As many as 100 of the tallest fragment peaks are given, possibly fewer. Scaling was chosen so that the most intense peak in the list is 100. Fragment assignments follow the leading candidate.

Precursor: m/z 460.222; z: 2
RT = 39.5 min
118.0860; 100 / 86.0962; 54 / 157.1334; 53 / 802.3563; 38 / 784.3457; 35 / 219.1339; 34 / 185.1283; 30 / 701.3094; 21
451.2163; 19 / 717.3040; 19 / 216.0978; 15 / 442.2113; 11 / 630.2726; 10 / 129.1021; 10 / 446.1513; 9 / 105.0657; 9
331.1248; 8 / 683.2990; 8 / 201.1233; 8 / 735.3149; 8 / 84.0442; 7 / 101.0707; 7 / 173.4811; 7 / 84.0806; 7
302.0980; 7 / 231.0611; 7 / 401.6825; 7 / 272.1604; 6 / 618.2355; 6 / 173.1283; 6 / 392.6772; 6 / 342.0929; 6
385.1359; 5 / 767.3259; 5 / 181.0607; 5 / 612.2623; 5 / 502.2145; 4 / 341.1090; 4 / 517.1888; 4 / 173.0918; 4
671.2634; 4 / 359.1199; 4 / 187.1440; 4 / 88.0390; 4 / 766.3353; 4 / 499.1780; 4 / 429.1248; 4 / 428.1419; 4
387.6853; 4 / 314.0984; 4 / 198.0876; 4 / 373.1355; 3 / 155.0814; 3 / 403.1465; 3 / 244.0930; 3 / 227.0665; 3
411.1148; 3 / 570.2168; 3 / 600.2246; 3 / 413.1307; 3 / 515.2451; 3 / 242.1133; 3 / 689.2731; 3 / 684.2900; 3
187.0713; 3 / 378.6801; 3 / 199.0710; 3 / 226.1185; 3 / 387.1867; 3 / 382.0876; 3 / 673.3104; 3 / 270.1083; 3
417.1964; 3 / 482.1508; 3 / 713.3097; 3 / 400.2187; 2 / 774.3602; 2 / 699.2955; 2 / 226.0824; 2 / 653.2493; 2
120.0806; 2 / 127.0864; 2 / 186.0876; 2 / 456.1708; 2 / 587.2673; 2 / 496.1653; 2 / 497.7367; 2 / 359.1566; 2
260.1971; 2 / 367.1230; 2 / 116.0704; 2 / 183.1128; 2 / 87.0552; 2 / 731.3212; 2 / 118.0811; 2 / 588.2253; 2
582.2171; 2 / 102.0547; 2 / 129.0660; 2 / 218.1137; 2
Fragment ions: y1 +V at 118.0860 | y2 +T at 219.1339 | y7 at 735.3149 | b2 +AL at 185.1283 | b3 +S at 272.1604 | b4 +Q at 400.2187 | b5 +D at 515.2451 | b6 +D at 630.2726 | b7 +A at 701.3094 | b8 +T at 802.3563 | y2-H2O at 201.1233 | y4-H2O at 387.1867 | y5-H2O at 502.2145 | y7-H2O at 717.3040 | b6-H2O at 612.2623 | b7-H2O at 683.2990 | b8-H2O at 784.3457 | a2 at 157.1334 | a7 at 673.3104 | a8 at 774.3602 | precursor-H2O 2+ at 451.2163 | internal-AT-H2O at 155.0814 | internal-AT at 173.0918 | internal-DA at 187.0713 | internal-SQ-H2O at 198.0876 | internal-SQ at 216.0978 | internal-DD at 231.0611 | internal-QD at 244.0930 | internal-DDA at 302.0980 | internal-SQD at 331.1248 | internal-QDD at 359.1199 | internal-DDAT at 403.1465 | internal-SQDD at 446.1513 | imm. Q-NH3 at 84.0442 | imm. L/I at 86.0962 | imm. D at 88.0390 | imm. Q at 101.0707
Assignment: ALSQDDATV
Certainty: 99%
Monoisotopic mass: 918.4294 Da
Matched intensity: 71%
Cleavages seen: 7 of 8
Protein match: F-box/WD repeat-containing protein 8 (FBXW8, Q8N3Y1)
Protein positions: 306-314
Neutral mass: 918.429 Da

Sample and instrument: Taxon: Homo sapiens. Recorded for this sample: run type: fraction series; strain: SK-N-MC expressing HLA-A*02:01; material: cells; health: Ewing sarcoma; treatment: interferon gamma; dose: 100 IU/mL; time: 24 h; extract: HLA class I peptides (bb7.2 immunoprecipitation); fraction: 10. Peptides analyzed as is, no protease digest. Peptides were fragmented with HCD and the spectra were recorded on Orbitrap Fusion.